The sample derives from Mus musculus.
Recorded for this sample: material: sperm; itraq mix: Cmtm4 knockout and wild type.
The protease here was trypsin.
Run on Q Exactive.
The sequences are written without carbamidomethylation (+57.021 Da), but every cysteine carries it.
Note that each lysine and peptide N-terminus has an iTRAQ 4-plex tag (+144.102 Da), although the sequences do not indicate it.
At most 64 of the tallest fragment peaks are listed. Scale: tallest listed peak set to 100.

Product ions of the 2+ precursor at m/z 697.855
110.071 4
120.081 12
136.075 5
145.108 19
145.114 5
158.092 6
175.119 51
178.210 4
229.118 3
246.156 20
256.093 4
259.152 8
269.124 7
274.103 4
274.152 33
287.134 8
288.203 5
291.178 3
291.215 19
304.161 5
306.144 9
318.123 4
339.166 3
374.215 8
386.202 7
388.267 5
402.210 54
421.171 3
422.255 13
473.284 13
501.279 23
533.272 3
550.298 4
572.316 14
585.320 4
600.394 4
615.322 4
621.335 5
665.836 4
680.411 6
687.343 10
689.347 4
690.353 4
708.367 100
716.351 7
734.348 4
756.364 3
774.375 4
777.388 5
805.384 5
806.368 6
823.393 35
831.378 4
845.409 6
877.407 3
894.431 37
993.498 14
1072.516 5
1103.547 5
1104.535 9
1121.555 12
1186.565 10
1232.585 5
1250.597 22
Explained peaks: 120.08 (F immonium); 145.11 (cleaved tag); 158.09 (y(1)-NH3); 175.12 (y(1)); 229.12 (VE internal); 246.16 (a(1)); 256.09 (AN(deam)S-H2O internal); 274.10 (AN(deam)S internal); 274.15 (b(1)); 287.13 (y(2)-NH3); 304.16 (y(2)); 306.14 (SAF internal); 374.22 (a(2)); 386.20 (y(3)-NH3); 402.21 (b(2)); 421.17 (N(deam)SAF internal); 473.28 (a(3)); 501.28 (b(3)); 533.27 (y(4)-NH3); 550.30 (y(4)); 572.32 (b(4)); 621.34 (y(5)); 687.34 (b(5)); 689.35 (parent-NH3++); 690.35 (y(6)-H2O); 708.37 (y(6)); 756.36 (b(6)-H2O); 774.38 (b(6)); 805.38 (y(7)-H2O); 806.37 (y(7)-NH3); 823.39 (y(7)); 845.41 (b(7)); 877.41 (y(8)-NH3); 894.43 (y(8)); 993.50 (y(9)); 1103.55 (y(10)-H2O); 1104.54 (y(10)-NH3); 1121.56 (y(10))
Peptide: EQVAN(deam)SAFVER
ID confidence: 0.99
Modifications: deamidation on N5; Monoisotopic mass: 1393.6959 Da; Explained intensity: 77%; Bond coverage: 9 of 10; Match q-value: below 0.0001; Protein: Heat shock protein HSP 90-beta (Hsp90ab1, P11499); Position in protein: 492-502; Stretches of unproven order: F8-V9